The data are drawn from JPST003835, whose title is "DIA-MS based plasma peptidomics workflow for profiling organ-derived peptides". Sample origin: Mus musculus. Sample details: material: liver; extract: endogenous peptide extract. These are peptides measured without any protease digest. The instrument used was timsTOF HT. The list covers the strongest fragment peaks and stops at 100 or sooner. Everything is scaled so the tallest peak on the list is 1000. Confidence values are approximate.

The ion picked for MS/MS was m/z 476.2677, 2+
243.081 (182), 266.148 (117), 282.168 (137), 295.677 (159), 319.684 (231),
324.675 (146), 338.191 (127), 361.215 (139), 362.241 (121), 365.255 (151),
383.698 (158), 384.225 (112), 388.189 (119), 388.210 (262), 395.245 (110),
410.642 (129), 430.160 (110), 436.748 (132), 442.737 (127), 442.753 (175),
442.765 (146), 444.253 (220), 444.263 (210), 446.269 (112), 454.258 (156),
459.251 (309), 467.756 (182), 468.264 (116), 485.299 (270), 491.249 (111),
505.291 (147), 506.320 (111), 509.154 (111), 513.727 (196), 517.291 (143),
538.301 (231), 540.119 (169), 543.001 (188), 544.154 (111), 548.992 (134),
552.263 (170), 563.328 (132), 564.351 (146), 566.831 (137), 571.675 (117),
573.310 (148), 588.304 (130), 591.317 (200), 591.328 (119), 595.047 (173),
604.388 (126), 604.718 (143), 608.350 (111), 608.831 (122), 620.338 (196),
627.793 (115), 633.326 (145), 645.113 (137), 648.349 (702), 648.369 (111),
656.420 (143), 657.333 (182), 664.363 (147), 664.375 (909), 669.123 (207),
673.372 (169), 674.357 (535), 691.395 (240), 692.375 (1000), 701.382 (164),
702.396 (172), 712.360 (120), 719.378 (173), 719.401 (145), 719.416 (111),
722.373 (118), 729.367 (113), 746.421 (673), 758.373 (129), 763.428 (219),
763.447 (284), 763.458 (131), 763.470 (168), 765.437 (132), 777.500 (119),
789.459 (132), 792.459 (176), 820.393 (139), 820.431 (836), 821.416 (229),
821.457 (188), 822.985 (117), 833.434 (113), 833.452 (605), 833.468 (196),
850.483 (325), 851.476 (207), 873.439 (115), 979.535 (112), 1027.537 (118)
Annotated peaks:
361.215	y3 +TQL
664.375	y5 +RF
763.447	y6 +V
850.483	y7 +S
444.253	b4
591.328	b5 +F
692.375	b6 +T
820.431	b7 +Q
491.249	y4-NH3
746.421	y6-NH3
833.452	y7-NH3
573.310	b5-H2O
674.357	b6-H2O
563.328	a5
467.756	p-NH3++
First choice: TSVRFTQL [99%]
Monoisotopic mass: 950.5185 Da
Mass error: +2.4 ppm
Backbone bonds with an ion: 7 of 7
Taxon: Mus musculus
Measured neutral mass: 950.521 Da